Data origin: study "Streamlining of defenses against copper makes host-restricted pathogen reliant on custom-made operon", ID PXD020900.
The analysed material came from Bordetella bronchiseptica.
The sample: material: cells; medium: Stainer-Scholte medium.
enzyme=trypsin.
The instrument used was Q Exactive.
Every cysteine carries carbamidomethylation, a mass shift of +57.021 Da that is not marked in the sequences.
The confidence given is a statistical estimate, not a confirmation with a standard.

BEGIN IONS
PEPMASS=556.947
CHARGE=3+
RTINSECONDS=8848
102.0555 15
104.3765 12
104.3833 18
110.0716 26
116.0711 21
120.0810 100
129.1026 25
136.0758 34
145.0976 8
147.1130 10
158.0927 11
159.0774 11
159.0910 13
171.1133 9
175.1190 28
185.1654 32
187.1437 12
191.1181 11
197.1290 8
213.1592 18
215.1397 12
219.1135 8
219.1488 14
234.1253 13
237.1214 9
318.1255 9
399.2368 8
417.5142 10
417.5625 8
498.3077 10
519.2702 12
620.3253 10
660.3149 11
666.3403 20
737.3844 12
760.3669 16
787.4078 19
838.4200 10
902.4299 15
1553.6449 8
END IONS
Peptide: RLEVM[Oxidation]DATAFALCR (confident, 99%)
Organism: Bordetella bronchiseptica; Neutral mass: 1667.819 Da
Fragment ions: {"120.08": "immonium F", "175.12": "y1+", "666.34": "y5+", "760.37": "b6+", "102.06": "immonium E", "519.27": "y4+", "737.38": "y6+", "158.09": "y1-NH3+", "191.12": "b3-H2O++", "838.42": "y7+", "498.31": "b4+", "318.13": "y2-NH3+", "399.24": "b3+"}